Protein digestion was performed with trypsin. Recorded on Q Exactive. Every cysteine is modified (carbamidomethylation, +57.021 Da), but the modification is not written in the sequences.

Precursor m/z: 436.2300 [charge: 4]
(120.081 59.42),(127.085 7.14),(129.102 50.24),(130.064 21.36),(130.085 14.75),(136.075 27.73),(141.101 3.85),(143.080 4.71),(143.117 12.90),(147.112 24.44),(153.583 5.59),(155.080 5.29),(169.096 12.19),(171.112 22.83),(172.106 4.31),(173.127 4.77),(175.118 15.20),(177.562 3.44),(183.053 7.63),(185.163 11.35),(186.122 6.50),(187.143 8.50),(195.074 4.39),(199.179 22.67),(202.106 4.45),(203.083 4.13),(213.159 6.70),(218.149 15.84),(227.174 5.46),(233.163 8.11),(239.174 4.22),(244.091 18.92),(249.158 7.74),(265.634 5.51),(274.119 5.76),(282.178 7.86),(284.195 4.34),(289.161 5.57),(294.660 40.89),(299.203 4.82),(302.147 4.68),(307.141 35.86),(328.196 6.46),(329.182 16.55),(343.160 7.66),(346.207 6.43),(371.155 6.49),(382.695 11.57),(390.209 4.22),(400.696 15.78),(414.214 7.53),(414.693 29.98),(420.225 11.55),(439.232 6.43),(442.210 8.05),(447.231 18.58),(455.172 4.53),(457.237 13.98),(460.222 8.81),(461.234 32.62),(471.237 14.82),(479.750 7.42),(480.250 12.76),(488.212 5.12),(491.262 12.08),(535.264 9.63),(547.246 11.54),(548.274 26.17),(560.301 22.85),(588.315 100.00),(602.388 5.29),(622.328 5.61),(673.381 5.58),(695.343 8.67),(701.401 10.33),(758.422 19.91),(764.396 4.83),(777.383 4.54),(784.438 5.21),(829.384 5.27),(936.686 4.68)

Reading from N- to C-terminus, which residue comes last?
Lysine, written K.

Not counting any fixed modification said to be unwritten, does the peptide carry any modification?
Yes, the peptide bears oxidation on M1.

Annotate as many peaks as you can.
147.11	y1
218.15	y2
346.21	y3
461.23	y4
560.30	y5
673.38	y6
414.69	b7++
471.24	b8++
535.26	b9++
129.10	y1-H2O
130.09	y1-NH3
328.20	y3-H2O
329.18	y3-NH3
302.15	internal-PGF
343.16	internal-VDQ
120.08	imm(F)

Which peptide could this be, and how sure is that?
M[Oxidation]KHNPGFLQLVDQAK
Posterior probability: 98%
Likely interfering peptide: LGLPALCK/2 at m/z 436.26, with b2 171.11, b3 284.20, y2 307.14, y3 420.23, y4 491.26, y5 588.32, y6 701.40, y7 758.42